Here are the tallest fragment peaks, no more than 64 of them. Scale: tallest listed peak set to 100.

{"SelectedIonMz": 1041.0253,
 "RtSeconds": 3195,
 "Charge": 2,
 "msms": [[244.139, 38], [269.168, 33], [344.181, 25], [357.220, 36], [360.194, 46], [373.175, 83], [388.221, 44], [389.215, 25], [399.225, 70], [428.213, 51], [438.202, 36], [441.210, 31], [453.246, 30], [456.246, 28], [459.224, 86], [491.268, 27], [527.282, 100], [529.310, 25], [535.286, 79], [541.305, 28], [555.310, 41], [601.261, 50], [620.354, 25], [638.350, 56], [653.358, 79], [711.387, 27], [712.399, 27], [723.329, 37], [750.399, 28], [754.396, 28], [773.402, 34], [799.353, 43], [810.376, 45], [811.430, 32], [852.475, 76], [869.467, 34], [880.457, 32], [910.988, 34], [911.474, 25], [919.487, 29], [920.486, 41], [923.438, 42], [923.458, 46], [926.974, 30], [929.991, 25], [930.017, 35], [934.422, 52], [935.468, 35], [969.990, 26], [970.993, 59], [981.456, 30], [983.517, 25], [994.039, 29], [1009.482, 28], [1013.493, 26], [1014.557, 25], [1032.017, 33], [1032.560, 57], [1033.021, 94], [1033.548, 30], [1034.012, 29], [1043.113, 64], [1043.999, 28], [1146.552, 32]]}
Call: AATQSPDQVLFLSGMFPSGK (fairly high, 90%)
Formula: C93H145N23O29S; Calculated mass: 2080.0299 Da; Precursor error: +2.9 ppm; Measured neutral mass: 2080.036 Da
Peak assignments:
ion	m/z
y4	388.221
y5	535.286
y8	810.376
y9	923.458
y18++	969.990
b5	459.224
b8	799.353
y14-H2O++	754.396
b5-H2O	441.210
precursor-H2O++	1032.017

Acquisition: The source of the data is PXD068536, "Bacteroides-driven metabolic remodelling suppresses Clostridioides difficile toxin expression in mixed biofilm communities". The sample is from Phocaeicola dorei CL02T00C15. The study asks how Bacteroides species change Clostridioides difficile toxin expression in mixed biofilms. Proteomics compares Phocaeicola (Bacteroides) dorei biofilms grown alone with biofilms co-cultured with C. difficile, three biological replicates each. Cleavage enzyme: trypsin. Instrument | timsTOF Pro.